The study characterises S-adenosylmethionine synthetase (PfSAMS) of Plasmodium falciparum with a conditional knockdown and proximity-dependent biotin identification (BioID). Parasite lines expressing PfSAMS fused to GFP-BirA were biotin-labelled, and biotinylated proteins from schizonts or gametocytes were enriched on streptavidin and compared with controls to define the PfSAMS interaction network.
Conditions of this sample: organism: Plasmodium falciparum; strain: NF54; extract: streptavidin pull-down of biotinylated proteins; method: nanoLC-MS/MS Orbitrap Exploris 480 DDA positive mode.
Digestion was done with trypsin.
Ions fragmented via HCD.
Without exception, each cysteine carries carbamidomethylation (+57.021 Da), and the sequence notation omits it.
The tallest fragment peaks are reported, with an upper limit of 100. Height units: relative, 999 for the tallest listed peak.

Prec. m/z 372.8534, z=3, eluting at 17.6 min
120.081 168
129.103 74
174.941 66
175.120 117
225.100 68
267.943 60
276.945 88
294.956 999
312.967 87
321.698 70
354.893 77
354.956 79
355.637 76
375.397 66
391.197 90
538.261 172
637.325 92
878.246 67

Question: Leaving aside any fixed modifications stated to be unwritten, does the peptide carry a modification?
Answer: No, none.

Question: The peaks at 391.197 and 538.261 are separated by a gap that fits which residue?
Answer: With a residue mass of 147.068, phenylalanine (F) matches the gap of 147.064.

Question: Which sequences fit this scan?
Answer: QVDHVFSER
ID confidence: almost certain

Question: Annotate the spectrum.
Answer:
m/z 120.08: immonium F
m/z 175.12: y1
m/z 391.20: y3
m/z 538.26: y4
m/z 637.33: y5

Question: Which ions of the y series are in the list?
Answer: y1, y3, y4 and y5.